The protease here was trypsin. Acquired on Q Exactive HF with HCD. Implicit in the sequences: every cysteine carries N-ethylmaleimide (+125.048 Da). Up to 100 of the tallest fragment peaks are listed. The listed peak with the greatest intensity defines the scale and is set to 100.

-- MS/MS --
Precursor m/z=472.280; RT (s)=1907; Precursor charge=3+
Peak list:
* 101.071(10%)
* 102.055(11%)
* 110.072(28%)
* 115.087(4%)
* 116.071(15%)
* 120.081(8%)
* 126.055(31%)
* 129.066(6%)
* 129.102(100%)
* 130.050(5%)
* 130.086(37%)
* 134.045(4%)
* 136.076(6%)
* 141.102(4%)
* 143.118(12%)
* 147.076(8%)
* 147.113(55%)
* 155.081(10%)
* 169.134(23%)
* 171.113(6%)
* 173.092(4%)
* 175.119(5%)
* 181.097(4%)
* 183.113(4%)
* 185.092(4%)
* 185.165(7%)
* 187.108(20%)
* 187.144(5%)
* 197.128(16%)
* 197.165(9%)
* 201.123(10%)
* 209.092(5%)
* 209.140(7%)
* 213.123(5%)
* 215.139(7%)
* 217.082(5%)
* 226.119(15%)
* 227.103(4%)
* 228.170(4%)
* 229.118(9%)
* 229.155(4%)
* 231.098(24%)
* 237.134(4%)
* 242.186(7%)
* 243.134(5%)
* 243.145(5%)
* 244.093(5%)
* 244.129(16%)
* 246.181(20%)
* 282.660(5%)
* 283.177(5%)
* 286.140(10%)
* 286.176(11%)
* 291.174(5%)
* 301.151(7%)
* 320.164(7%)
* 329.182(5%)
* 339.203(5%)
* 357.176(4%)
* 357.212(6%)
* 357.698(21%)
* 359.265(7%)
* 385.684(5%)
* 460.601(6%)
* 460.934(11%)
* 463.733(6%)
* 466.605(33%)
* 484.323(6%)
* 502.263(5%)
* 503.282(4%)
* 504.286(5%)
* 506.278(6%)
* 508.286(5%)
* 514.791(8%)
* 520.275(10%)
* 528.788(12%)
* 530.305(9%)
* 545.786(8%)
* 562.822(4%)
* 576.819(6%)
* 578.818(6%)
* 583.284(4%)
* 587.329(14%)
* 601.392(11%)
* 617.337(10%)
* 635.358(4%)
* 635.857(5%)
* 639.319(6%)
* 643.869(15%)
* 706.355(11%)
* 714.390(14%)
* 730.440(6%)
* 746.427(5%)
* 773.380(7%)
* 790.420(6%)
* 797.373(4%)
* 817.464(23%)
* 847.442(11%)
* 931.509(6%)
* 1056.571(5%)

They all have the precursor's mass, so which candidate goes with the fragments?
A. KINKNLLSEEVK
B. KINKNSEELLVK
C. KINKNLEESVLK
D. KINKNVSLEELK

(B)

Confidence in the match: 0.99
Annotated peaks: 129.102 -> y1-H2O, 147.113 -> y1, 130.086 -> y1-NH3, 466.605 -> prec-NH3 3+, 817.464 -> y7, 246.181 -> y2, 643.869 -> y11 2+, 587.329 -> y10 2+, 528.788 -> b9 2+, 601.392 -> y5, 102.055 -> E immonium, 520.275 -> b9-NH3 2+, 530.305 -> y9 2+, 359.265 -> y3, 242.186 -> b2, 931.509 -> y8, 576.819 -> b10-NH3 2+, 463.733 -> b8-NH3 2+, 484.323 -> b4, 730.440 -> y6, 578.818 -> y10-NH3 2+, 339.203 -> b3-NH3, 291.174 -> b5-NH3 2+, 635.857 -> y11-NH3 2+ isotope, 1056.571 -> b9, 228.170 -> y2-H2O, 635.358 -> y11-NH3 2+, 229.155 -> y2-NH3